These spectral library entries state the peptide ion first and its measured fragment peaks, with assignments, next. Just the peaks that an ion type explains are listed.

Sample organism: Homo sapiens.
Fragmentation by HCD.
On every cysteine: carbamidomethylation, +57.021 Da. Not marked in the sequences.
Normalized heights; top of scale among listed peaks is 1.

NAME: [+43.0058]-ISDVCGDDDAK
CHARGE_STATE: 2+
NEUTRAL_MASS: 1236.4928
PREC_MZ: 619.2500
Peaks
129.102 : 1.000 = a1; 147.113 : 0.096 = y1; 157.097 : 0.480 = b1
201.123 : 0.048 = y2-NH3; 218.150 : 0.132 = y2; 302.135 : 0.048 = int(SDV)
316.150 : 0.072 = y3-NH3; 333.177 : 0.067 = y3; 341.146 : 0.086 = b3-H2O
359.156 : 0.146 = b3; 390.646 : 0.026 = y7²⁺; 430.229 : 0.051 = a4
440.179 : 0.050 = y8²⁺; 448.205 : 0.094 = y4; 458.225 : 0.028 = b4
763.256 : 0.068 = y7-NH3; 780.283 : 0.393 = y7; 879.353 : 0.132 = y8
994.376 : 0.094 = y9; 1081.411 : 0.363 = y10
Confidence: 0.90

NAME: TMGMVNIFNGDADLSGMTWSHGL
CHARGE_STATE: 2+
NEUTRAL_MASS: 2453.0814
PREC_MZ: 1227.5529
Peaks
225.098 : 0.070 = int(SH); 290.117 : 0.413 = b3; 326.183 : 0.109 = y3
345.159 : 0.316 = int(MVN); 403.151 : 0.070 = b4-H2O; 413.216 : 0.139 = y4
421.158 : 0.156 = b4; 502.218 : 0.145 = b5-H2O; 520.231 : 0.174 = b5
599.302 : 0.267 = y5; 617.246 : 0.345 = b6-NH3; 634.265 : 0.117 = b6
700.344 : 0.293 = y6; 729.335 : 0.091 = b7-H2O; 747.353 : 0.352 = b7
854.389 : 0.101 = y16²⁺; 888.406 : 0.289 = y8; 975.438 : 0.463 = y9
1088.518 : 0.174 = y10; 1203.555 : 0.154 = y11; 1274.592 : 0.161 = y12
1389.617 : 0.158 = y13; 1446.656 : 0.546 = y14; 1560.666 : 0.494 = y15
1707.744 : 1.000 = y16; 1934.853 : 0.158 = y18
Confidence: 0.99